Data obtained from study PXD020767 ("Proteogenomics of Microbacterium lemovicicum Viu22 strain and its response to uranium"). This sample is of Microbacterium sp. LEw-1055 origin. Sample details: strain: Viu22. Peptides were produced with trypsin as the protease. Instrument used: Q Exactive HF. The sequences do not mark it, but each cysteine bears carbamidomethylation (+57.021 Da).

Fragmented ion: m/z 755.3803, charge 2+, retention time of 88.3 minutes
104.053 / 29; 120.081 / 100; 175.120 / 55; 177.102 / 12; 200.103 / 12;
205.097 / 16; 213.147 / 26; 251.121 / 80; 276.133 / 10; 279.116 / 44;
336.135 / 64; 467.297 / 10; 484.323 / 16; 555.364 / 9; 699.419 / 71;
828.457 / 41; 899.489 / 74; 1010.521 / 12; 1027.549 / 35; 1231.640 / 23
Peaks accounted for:
m/z 120.081: immonium F
m/z 251.121: a2
m/z 899.489: y9
m/z 699.419: y7
m/z 336.135: b3
m/z 175.120: y1
m/z 279.116: b2
m/z 828.457: y8
m/z 1027.549: y10
m/z 104.053: immonium M
m/z 1231.640: y12
m/z 205.097: internal FG
m/z 484.323: y4
m/z 200.103: internal QA
m/z 1010.521: y10-17
m/z 177.102: internal FG-28
m/z 276.133: internal FQ
m/z 467.297: y4-17
m/z 555.364: y5
Peptide candidates:
#1 MFGFQAEGSAPLVR (99%)
Modified residues: none
Formula: C68H104N18O19S
Mass error: +1.0 ppm
Backbone bonds with an ion: 9 of 13
Observed mass: 1508.746 Da
Order not shown by the fragments: M1-F2, G8-S9, P11-V13